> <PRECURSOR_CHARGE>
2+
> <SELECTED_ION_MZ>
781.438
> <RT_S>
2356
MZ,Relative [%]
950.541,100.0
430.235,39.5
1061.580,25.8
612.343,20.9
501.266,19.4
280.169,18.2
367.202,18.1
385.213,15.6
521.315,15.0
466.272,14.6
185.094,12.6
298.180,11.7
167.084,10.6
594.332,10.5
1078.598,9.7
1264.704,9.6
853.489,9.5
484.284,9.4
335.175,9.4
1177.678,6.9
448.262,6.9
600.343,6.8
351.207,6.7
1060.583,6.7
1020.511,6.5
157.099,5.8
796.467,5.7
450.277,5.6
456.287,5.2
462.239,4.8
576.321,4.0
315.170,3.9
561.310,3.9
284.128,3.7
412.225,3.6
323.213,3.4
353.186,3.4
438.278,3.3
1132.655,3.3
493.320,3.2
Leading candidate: PSLSVQPGPVVAPGEK [0.99]
Calculated mass: 1560.8512 Da
Explained intensity: 86%
Bond coverage: 9 of 15
Protein match: Leukocyte immunoglobulin-like receptor subfamily A member 3 (LILRA3, Q8N6C8)
Order not shown by the fragments: P1-S2, P9-V10, V11-A12, P13-K16
Peak annotations:
| m/z | ion |
|---|---|
| 430.235 | y4 |
| 600.343 | y6 |
| 796.467 | y8 |
| 853.489 | y9 |
| 950.541 | y10 |
| 1078.598 | y11 |
| 1177.678 | y12 |
| 1264.704 | y13 |
| 185.094 | b2 |
| 298.180 | b3 |
| 385.213 | b4 |
| 484.284 | b5 |
| 612.343 | b6 |
| 1132.655 | b12 |
| 315.170 | y3-H2O |
| 412.225 | y4-H2O |
| 1060.583 | y11-H2O |
| 1061.580 | y11-NH3 |
| 167.084 | b2-H2O |
| 280.169 | b3-H2O |
| 367.202 | b4-H2O |
| 466.272 | b5-H2O |
| 594.332 | b6-H2O |
| 157.099 | a2 |
| 456.287 | a5 |
| 284.128 | int PGE |
| 351.207 | int PGPV |
| 450.277 | int PGPVV |
| 521.315 | int PGPVVA |

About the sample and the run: Source organism: Homo sapiens. Digestion protease: trypsin. The data were collected using HCD fragmentation.